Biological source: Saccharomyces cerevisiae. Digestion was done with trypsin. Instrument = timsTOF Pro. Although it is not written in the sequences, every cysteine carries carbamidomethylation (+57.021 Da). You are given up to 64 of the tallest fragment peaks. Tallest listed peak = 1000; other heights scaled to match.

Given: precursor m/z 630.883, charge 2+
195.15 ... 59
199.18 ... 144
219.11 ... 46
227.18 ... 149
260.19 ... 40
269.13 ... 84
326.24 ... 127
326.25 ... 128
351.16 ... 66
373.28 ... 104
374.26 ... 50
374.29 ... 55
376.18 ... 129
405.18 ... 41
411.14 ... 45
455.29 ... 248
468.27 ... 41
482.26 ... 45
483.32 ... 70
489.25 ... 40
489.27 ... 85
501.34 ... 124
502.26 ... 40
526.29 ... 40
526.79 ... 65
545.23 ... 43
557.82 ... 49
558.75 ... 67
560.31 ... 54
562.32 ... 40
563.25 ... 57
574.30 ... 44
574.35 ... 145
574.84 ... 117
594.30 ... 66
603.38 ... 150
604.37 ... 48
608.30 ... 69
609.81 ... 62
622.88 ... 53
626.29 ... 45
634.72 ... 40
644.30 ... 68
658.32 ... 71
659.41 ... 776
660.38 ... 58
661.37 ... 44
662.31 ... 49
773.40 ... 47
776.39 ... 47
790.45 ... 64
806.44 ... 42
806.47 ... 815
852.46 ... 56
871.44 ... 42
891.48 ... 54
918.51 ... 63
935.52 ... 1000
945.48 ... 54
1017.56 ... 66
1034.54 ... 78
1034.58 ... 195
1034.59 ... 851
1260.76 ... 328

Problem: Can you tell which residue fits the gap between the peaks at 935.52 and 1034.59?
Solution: The interval measures 99.07 and matches valine (V), residue mass 99.07.

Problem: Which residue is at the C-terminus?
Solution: K (lysine).

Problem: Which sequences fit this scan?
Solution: ILVEFGTQILK, probability 99%

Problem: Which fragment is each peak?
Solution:
mz,ion
199.18,a2
227.18,b2
260.19,y2
326.25,b3
373.28,y3
376.18,internal-VEF
455.29,b4
468.27,y8++
489.27,internal-LVEF
501.34,y4
574.35,y10++
659.41,y6
806.47,y7
918.51,y8-NH3
935.52,y8
1017.56,y9-NH3
1034.59,y9
1260.76,precursor

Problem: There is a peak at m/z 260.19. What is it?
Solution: m/z 260.19 is labelled y2, which refers to the last 2 residues (LK), charge 1+.